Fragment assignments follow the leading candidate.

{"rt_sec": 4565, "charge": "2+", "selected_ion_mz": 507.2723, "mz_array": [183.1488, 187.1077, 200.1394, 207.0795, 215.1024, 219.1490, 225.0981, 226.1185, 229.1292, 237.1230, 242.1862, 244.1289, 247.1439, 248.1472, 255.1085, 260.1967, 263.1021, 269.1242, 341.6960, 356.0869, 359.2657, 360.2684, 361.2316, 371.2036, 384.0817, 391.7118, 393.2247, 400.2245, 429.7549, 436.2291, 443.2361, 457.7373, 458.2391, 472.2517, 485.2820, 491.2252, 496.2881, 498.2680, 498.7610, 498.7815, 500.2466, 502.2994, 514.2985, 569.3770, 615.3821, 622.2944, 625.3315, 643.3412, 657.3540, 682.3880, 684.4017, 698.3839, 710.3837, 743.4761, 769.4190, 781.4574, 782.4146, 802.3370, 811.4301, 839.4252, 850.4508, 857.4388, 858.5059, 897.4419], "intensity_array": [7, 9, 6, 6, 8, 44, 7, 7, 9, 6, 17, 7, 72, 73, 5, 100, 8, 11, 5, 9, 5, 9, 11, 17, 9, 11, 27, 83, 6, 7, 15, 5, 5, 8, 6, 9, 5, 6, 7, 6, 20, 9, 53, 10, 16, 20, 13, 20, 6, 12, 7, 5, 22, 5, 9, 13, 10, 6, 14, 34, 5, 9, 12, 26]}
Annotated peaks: 514.2985 -> y4+; 643.3412 -> y5+ +E; 400.2245 -> y6++ +R; 457.7373 -> y7++ +D; 215.1024 -> b2+ +VD; 371.2036 -> b3+ +R; 500.2466 -> b4+ +E; 710.3837 -> b6+ +PL; 839.4252 -> b7+ +E; 496.2881 -> y4-H2O+; 625.3315 -> y5-H2O+; 782.4146 -> y6-NH3+; 391.7118 -> y6-NH3++; 897.4419 -> y7-NH3+; 187.1077 -> a2+; 472.2517 -> a4+; 682.3880 -> a6+; 811.4301 -> a7+; 498.2680 -> precursor-H2O++; 498.7610 -> precursor-NH3++; 458.2391 -> y7++ M+1
ID: VDREPLER
Match confidence: 0.99
Theoretical neutral mass: 1012.5302 Da | Share of listed intensity explained: 38% | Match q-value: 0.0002 | From protein: Glutamate synthase, small subunit (gltD-2, Q8KFC5) | Protein positions: 16-23 | Cleavage: one end was not made by the enzyme | Residues the ladder does not order: P5-L6

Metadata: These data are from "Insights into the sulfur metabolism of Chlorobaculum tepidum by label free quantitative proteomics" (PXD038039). The sample analysed here came from Chlorobaculum tepidum TLS. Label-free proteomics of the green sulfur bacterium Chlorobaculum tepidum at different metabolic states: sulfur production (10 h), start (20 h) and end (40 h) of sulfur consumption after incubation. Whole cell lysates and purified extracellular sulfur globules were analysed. Conditions of this sample: material: whole cell lysate; time: 40 hours post incubation. The protein sample was treated with trypsin for digestion. Acquired with HCD fragmentation.